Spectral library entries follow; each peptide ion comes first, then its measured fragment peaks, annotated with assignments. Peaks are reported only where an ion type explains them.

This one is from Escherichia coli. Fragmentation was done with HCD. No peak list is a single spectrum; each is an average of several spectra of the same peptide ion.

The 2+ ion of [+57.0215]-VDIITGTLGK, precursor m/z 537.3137
129.103(1.000) <a1>
272.126(0.458) <b2>
86.098(0.432) <Imm-L/I>
576.339(0.175) <y6>
143.119(0.157) <internal LG-28>
689.424(0.156) <y7>
84.082(0.142) <Imm-K-17>
802.509(0.117) <y8>
917.537(0.115) <y9>
244.132(0.107) <a2>
204.136(0.100) <y2>
385.210(0.085) <b3>
317.220(0.074) <y3>
475.290(0.070) <y5>
171.114(0.051) <internal LG>
147.114(0.040) <y1>
373.209(0.035) <internal ITGT>
418.269(0.033) <y4>
130.087(0.027) <y1-17>
215.140(0.025) <internal IT>
558.328(0.023) <y6-18>
88.040(0.021) <Imm-D>
260.125(0.021) <internal TGT>
186.125(0.020) <y2-18>
187.144(0.018) <internal IT-28>
357.214(0.014) <a3>
159.077(0.014) <internal TG>
671.409(0.014) <y7-18>
242.115(0.013) <internal TGT-18>
Certainty: near certain, 98%

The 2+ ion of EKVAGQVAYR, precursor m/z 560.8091
240.134(1.000) <b2-18>
764.403(0.941) <y7>
863.472(0.738) <y8>
84.081(0.617) <Imm-K-17>
175.119(0.582) <y1>
693.367(0.460) <y6>
357.213(0.320) <b3>
339.202(0.242) <b3-18>
258.144(0.226) <b2>
136.075(0.156) <Imm-Y>
551.798(0.152) <precursor-18^2>
84.045(0.126) <Imm-E-18>
102.055(0.105) <a1>
508.284(0.102) <y4>
101.071(0.087) <Imm-Q>
409.216(0.083) <y3>
410.238(0.063) <b4-18>
158.092(0.061) <y1-17>
112.087(0.054) <Imm-R-17>
428.246(0.053) <b4>
636.343(0.044) <y5>
338.179(0.043) <y2>
101.107(0.043) <Imm-K>
157.108(0.023) <y1-18>
Certainty: near certain, 99%

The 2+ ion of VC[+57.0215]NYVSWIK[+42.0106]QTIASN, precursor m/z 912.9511
220.092(1.000) <y2>
133.061(0.989) <y1>
203.066(0.580) <y2-17>
382.207(0.451) <internal K[+42.0106]QT-18>
291.129(0.379) <y3>
400.218(0.340) <internal K[+42.0106]QT>
126.091(0.308) <Imm-K(ac)-17>
557.307(0.268) <internal SWIK[+42.0106]>
273.119(0.260) <y3-18>
136.075(0.200) <Imm-Y>
412.256(0.192) <internal IK[+42.0106]Q>
202.082(0.177) <y2-18>
377.181(0.153) <internal NYV>
325.186(0.147) <internal QTI-18>
387.203(0.135) <internal SWI>
470.278(0.130) <internal WIK[+42.0106]>
159.092(0.127) <Imm-W>
505.263(0.097) <y5>
143.118(0.091) <Imm-K(ac)>
633.319(0.088) <y6>
343.197(0.083) <internal QTI>
414.234(0.083) <internal QTIA>
286.176(0.079) <internal TIA>
615.310(0.079) <y6-18>
785.417(0.071) <y7-18>
803.432(0.057) <y7>
386.199(0.054) <y4-18>
369.189(0.041) <internal SWI-18>
Certainty: near certain, 99%